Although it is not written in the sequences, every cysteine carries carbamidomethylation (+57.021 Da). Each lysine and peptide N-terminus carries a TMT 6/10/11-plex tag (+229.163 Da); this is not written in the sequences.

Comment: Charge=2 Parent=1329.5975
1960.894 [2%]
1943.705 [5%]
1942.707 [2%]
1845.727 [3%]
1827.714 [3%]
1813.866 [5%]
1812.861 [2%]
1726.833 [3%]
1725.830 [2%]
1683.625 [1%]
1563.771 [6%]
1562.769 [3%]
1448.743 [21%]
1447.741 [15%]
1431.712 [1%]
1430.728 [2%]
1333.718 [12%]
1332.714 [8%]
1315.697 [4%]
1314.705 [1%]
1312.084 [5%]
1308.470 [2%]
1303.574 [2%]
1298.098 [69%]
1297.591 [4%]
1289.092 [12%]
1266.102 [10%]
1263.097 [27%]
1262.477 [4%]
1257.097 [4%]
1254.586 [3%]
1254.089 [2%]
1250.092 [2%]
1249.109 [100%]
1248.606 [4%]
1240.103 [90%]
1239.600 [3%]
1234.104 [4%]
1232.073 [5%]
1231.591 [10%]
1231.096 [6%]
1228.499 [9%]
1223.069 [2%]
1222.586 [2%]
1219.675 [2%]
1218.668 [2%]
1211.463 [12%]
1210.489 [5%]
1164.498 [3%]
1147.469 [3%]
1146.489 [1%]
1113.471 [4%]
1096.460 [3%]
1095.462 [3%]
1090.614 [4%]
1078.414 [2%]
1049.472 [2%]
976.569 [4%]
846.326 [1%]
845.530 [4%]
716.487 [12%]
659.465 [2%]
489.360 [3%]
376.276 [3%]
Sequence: S(ph)STNM(ox)SYDDNQNMEGGLLK (confidence 0.45) or SS(ph)TNM(ox)SYDDNQNMEGGLLK (confidence 0.35) or SST(ph)NM(ox)SYDDNQNMEGGLLK (confidence 0.15)
Positional isomers that this scan does not fully resolve.
Species: Plasmodium falciparum
Precursor neutral mass: 2657.180 Da
Matched peaks (top candidate):
mz,ion
376.276,y1
489.360,y2
659.465,y4
716.487,y5
845.530,y6
846.326,b5
976.569,y7
1078.414,b7-18
1090.614,y8
1113.471,b8-98
1218.668,y9
1219.675,y9+i
1228.499,b9-98
1262.477,b9-64
1297.591,parent-64(2+)
1308.470,b9-18
1314.705,y10-18
1315.697,y10-17
1332.714,y10
1333.718,y10+i
1430.728,y11-17
1447.741,y11
1448.743,y11+i
1562.769,y12
1563.771,y12+i
1725.830,y13
1726.833,y13+i
1812.861,y14
1942.707,b14

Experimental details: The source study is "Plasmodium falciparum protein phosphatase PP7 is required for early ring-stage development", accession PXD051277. Taxonomy: Plasmodium falciparum 3D7. Sample conditions: strain: 3D7 DiCre PP7-HA:loxP; material: schizonts (saponin-lysed parasite pellet); medium: RPMI 1640 with Albumax II in human erythrocytes; extract: SMOAC phosphopeptide enrichment, basic reversed-phase fractionation; tmt channels: vehicle (DMSO) vs rapamycin-induced PP7 disruption, 5 each; fraction: fraction 4. Enzyme used for proteolysis: trypsin. The mass spectrometer used was Orbitrap Eclipse, with CID as the fragmentation method.